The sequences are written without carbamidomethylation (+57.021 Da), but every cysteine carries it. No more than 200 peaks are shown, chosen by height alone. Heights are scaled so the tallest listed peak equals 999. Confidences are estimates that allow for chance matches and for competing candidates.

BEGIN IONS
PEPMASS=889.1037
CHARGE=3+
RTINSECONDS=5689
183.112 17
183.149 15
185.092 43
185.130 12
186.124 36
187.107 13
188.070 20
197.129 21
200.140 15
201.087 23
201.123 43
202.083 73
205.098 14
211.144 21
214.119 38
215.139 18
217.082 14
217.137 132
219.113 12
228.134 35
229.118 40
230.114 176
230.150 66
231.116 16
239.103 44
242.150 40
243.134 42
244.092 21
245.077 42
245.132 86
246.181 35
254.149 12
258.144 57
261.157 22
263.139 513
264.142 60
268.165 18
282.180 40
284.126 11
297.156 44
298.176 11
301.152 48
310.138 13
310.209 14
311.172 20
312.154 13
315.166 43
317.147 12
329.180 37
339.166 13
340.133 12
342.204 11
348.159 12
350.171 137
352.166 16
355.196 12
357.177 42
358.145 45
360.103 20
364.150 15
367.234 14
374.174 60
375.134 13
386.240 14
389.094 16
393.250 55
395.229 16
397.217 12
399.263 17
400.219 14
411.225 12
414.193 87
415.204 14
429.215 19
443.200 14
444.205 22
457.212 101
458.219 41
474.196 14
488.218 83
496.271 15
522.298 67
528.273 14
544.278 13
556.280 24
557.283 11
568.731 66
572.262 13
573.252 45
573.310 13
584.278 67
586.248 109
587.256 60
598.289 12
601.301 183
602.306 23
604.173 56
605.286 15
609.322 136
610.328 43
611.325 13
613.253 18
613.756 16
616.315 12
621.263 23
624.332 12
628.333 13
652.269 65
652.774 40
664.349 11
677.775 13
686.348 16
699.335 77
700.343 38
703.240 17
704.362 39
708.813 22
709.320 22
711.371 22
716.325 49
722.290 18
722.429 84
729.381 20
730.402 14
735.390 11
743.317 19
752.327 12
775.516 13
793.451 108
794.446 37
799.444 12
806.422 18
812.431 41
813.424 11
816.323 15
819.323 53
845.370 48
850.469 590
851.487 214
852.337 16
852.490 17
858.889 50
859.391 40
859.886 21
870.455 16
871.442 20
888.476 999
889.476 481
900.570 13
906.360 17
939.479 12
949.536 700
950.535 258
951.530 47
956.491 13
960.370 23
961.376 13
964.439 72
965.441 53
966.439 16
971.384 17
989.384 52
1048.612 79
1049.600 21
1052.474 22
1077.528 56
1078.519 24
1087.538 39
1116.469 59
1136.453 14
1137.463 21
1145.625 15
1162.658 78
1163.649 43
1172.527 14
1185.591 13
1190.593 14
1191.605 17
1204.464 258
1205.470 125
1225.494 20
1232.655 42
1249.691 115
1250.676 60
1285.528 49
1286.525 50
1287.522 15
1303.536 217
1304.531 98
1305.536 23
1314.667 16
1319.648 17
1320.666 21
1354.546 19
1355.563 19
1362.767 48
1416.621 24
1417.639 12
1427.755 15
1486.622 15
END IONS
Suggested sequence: MLENIDEDEDVLSNVVGALSEFVK
Match probability: 99%
Alternatives: nothing close
Modifications: none
Explained intensity: 44%
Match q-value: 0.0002
Protein match: Armadillo repeat-containing protein gudu (PSYICH_LOCUS2735, A0A9P0G826)
Taxon: Psylliodes chrysocephalus
Fragment ions: y9 (949.54); y8 (850.47); b10 (1204.46); y9 isotope (950.54); b11 (1303.54); b5 (601.30); y5 (609.32); a2 (217.14); b10 isotope (1205.47); y12 (1249.69); y7 (793.45); b11 isotope (1304.53); b2 (245.13); b4 (488.22); y10 (1048.61); y11 (1162.66); internal-SN (202.08); b5-17 (584.28); y4 (522.30); b3 (374.17); y3 (393.25); b11-17 (1286.53); b6 (716.33); b11-18 (1285.53); internal-SNV (301.15); y13 (1362.77); b7 (845.37); y9 2nd isotope (951.53); internal-LSN-18 (297.16); internal-LS (201.12); internal-LSN (315.17); y5 isotope (610.33); internal-LE (243.13); y12-17 (1232.66); internal-DE (245.08); internal-LEN (357.18); internal-ID (229.12); internal-GAL (242.15); internal-NV (214.12); internal-GALS (329.18); internal-NV-28 (186.12); internal-NI (228.13); y2 (246.18); b12 (1416.62); b11 2nd isotope (1305.54); b5 isotope (602.31); y3^2+ (197.13); internal-EN (244.09); internal-DED (360.10); internal-LE-28 (215.14); internal-LS-18 (183.11); b13-17 (1486.62); internal-SEF (364.15); b11-17 isotope (1287.52); internal-NI-28 (200.14); y11-17 (1145.63); internal-SNVV (400.22); internal-SE (217.08); internal-LEN-18 (339.17); y11-17^2+ (573.31); internal-AL (185.13)

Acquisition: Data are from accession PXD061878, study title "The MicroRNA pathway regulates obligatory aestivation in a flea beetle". organism=Psylliodes chrysocephalus. Recorded for this sample: material: whole body, adult females (pool of 4). The protease used was trypsin. Mass spectrometer: Q Exactive. Fragmentation method: HCD.